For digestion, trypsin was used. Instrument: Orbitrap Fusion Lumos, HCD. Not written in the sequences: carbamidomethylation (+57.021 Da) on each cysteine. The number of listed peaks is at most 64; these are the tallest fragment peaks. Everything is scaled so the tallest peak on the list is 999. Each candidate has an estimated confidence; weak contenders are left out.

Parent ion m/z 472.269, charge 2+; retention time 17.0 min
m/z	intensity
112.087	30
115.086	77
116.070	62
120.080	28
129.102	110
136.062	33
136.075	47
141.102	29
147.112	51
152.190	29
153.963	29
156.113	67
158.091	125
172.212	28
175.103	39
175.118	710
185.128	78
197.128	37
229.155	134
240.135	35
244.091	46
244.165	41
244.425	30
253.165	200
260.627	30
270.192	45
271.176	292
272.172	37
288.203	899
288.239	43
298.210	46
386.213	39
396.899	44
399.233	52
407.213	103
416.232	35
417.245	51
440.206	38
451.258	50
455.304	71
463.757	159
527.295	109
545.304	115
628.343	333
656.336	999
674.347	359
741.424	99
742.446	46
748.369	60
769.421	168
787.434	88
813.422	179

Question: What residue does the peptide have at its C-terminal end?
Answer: Arginine, R.

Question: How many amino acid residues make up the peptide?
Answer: 7 residues.

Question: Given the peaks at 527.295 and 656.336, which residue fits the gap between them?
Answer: The residue matching the gap of 129.041 is glutamate (E), residue mass 129.043.

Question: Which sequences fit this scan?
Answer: LREQEIR
Confidence: 95%

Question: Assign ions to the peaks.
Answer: R-NH3 immonium = 112.087, y1-NH3 = 158.091, y1 = 175.118, b2-NH3 = 253.165, b2 = 270.192, y2-NH3 = 271.176, y2 = 288.203, b3 = 399.233, y6-NH3++ = 407.213, y3 = 417.245, p-NH3++ = 463.757, b4 = 527.295, y4 = 545.304, a5 = 628.343, b5 = 656.336, y5 = 674.347, a6 = 741.424, b6 = 769.421, y6-NH3 = 813.422